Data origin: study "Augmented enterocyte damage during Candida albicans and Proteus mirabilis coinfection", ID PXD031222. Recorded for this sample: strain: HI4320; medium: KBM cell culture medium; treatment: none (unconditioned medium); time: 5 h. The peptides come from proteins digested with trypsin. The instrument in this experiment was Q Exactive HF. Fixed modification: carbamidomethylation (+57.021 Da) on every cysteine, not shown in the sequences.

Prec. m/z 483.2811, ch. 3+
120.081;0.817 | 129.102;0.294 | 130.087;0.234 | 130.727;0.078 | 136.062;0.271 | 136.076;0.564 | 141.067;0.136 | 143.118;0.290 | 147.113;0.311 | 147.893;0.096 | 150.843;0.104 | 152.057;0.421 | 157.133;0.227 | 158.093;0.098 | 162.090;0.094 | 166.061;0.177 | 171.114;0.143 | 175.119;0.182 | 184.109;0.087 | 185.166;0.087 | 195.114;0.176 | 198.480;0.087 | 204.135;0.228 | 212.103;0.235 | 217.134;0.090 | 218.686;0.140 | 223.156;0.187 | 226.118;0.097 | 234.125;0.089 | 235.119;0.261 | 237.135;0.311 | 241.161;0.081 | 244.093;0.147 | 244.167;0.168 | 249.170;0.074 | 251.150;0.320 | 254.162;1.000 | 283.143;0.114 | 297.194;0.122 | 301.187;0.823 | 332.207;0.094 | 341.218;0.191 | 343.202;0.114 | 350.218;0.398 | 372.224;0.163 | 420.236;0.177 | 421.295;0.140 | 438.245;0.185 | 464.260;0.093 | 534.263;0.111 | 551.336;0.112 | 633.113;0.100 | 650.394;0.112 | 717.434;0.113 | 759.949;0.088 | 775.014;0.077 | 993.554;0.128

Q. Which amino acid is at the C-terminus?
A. Residue: lysine (K).

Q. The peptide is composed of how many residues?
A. Residues: 14.

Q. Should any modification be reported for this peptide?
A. No reportable modification.

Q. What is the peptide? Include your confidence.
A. IGTAINEVVLHPGK
Match confidence: confident, 99%
Lower-ranked matches: none in contention

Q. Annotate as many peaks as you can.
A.
  147.113 y1
  204.135 y2
  301.187 y3
  438.245 y4
  551.336 y5
  650.394 y6
  171.114 b2
  343.202 b4
  129.102 y1-H2O
  130.087 y1-NH3
  420.236 y4-H2O
  993.554 b10-NH3
  143.118 a2
  244.167 a3
  350.218 int VLH